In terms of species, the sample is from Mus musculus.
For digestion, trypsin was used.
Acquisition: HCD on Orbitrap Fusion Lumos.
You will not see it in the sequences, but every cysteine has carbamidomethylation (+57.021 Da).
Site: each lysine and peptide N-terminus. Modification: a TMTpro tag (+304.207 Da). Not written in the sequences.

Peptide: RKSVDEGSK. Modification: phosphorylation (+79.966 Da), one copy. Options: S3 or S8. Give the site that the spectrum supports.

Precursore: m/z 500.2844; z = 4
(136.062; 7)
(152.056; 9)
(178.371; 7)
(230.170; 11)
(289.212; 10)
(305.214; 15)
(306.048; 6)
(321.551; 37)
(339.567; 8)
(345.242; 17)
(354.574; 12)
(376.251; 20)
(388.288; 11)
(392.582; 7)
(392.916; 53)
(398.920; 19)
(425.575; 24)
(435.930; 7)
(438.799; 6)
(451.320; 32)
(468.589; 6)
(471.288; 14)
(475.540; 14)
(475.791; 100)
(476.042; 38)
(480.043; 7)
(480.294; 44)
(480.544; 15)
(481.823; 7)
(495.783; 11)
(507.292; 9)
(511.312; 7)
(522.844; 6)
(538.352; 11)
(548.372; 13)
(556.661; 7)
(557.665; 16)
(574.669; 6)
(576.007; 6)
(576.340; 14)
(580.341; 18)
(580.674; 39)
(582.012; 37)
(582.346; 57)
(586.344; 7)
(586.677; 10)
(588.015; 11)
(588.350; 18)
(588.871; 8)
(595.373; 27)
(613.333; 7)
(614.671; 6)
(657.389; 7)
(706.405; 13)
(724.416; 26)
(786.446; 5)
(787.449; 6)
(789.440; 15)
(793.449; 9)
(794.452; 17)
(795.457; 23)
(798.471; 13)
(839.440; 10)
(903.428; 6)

The modification is located at S3, i.e. RKS(ph)VDEGSK. Fits S3, not S8: b5+++ at 425.575, y3 at 595.373 and y4 at 724.416.

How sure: 99%
Interpreted peaks: {"whole tag": 305.21, "b5+++": 425.58, "b2-NH3++": 438.80, "y1": 451.32, "b6+++": 468.59, "p-H3PO4++++": 475.79, "p-H3PO4++++ isotope": 476.04, "b3-H3PO4++": 481.82, "p-H2O++++": 495.78, "y2": 538.35, "b4++": 580.34, "b5-H3PO4++": 588.87, "y3": 595.37, "y4-H2O": 706.41, "y4": 724.42, "y5": 839.44}